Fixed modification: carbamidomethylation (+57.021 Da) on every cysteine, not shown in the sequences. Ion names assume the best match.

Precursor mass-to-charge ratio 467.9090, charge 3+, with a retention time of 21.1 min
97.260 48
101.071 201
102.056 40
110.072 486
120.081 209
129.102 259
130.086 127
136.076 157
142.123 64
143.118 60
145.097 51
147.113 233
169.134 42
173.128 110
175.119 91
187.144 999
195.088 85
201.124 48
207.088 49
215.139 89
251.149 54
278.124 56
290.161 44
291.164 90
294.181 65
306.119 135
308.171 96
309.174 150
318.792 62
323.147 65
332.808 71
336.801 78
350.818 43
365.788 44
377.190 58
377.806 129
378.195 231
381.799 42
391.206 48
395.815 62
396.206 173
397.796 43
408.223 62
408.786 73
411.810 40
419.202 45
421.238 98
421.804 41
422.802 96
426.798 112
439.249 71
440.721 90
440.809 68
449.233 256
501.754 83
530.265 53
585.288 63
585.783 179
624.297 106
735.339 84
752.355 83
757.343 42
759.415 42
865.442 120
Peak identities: imm(Q) = 101.071, imm(E) = 102.056, imm(H) = 110.072, imm(F) = 120.081, y1-H2O+ = 129.102, y1-NH3+ = 130.086, y1+ = 147.113, a2+ = 187.144, internal-GH = 195.088, b2+ = 215.139, internal-HL = 251.149, y2+ = 294.181, internal-GHL = 308.171, internal-QGH = 323.147, y3+ = 408.223, y8++ = 501.754, y9++ = 530.265, y10-H2O++ = 585.288, y10-NH3++ = 585.783, y5+ = 624.297, y6+ = 752.355
Rank 1: TIQGHLQSENFK
Confidence in the match: 99%
Next best: none
PTMs: none
Calculated monoisotopic mass: 1400.7048 Da
Precursor error: +0.2 ppm
Matched intensity: 51%
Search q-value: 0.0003
Protein: U2 snRNP-associated SURP motif-containing protein (U2SURP, O15042)
Residues: 636-647
Observed mass: 1400.705 Da
Residues whose order the peaks leave open: T1-I2, H5-L6, S8-E9

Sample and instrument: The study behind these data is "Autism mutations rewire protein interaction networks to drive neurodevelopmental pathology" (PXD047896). The material is from Homo sapiens. Experimental condition: method: Orbitrap Fusion Lumos, label-free. For digestion, trypsin was used. The technique used to fragment the peptides was HCD.